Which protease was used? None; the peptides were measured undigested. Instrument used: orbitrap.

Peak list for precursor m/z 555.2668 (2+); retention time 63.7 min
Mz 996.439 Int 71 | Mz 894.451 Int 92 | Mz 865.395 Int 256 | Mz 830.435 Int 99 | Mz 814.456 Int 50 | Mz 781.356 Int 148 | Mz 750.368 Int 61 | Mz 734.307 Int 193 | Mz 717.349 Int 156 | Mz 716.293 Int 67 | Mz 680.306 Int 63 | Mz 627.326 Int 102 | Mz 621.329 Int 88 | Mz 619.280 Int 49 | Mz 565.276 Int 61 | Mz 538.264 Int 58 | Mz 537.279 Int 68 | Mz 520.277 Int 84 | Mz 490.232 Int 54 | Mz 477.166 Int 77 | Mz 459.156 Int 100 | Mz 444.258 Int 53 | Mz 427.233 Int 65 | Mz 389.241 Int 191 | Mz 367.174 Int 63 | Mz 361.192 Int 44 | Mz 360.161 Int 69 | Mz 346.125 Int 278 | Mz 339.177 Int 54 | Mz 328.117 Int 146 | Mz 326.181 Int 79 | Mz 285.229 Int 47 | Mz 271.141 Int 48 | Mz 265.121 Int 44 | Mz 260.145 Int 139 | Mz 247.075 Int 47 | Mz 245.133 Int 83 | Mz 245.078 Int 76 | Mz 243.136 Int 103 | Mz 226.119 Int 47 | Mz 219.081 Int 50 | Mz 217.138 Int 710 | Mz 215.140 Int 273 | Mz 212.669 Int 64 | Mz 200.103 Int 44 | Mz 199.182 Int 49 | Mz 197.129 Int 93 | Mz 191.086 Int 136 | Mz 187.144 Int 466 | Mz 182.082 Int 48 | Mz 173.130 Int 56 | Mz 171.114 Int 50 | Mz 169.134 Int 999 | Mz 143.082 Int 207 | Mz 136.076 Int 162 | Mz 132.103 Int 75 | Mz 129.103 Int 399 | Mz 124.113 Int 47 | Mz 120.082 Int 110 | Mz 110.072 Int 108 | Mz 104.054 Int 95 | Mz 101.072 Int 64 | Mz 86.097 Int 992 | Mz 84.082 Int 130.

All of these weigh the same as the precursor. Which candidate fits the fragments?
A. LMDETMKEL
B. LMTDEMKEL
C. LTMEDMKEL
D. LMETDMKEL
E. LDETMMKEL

Selected: A, LMDETMKEL.

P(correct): 0.99
Fragment assignments:
- 84.082: imm(K-NH3)
- 86.097: imm(L/I)
- 104.054: imm(M)
- 132.103: y1
- 217.138: a2
- 243.136: y2-H2O
- 245.133: b2
- 328.117: DET-H2O internal
- 346.125: DET internal
- 360.161: b3
- 361.192: TMK internal
- 367.174: y6-NH3++
- 389.241: y3
- 477.166: MDET internal
- 490.232: ETMK internal
- 520.277: y4
- 621.329: y5
- 750.368: y6
- 865.395: y7
- 996.439: y8